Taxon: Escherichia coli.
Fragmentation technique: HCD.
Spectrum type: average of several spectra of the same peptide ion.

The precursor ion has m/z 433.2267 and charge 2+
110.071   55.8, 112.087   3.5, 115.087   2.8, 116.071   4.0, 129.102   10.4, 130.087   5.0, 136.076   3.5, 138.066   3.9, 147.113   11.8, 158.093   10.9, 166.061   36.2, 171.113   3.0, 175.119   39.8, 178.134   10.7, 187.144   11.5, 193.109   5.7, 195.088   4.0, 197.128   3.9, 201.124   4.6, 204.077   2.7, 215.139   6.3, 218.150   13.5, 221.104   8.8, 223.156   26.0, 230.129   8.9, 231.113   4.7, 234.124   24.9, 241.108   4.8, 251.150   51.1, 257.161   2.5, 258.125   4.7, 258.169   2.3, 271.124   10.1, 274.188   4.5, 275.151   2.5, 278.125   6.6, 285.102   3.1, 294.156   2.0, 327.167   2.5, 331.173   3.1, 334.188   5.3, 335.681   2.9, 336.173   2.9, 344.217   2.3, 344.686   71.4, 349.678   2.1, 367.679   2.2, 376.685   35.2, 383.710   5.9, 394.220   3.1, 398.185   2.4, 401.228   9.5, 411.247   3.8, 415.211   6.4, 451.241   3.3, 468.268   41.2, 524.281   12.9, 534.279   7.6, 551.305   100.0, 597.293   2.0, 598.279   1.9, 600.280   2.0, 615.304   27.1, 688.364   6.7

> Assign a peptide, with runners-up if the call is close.
LHM[Oxidation]GHVR (confidence 99%)

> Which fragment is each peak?
immonium H 110.071 | immonium R-NH3 112.087 | y(1)-NH3 158.093 | y(1) 175.119 | a(2) 223.156 | b(2) 251.150 | y(2)-NH3 257.161 | y(2) 274.188 | internal GHV 294.156 | b(3)-CH4SO 334.188 | y(6)-CH4SO++ 344.686 | y(6)++ 376.685 | y(3)-NH3 394.220 | b(3) 398.185 | parent-CH4SO++ 401.228 | y(3) 411.247 | y(4)-NH3 451.241 | y(4) 468.268 | y(5)-CH4SO 551.305 | y(5)-NH3 598.279 | y(5) 615.304 | y(6)-CH4SO 688.364

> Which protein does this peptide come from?
Leucine--tRNA ligase (leuS, P07813), residues 48 to 54.

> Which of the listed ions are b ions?
b2 and b3.

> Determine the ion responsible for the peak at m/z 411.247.
The peak at m/z 411.247 belongs to y(3), i.e. the last 3 residues (HVR), charge 1+.

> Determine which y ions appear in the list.
y1, y2, y3, y4, y5 and y6.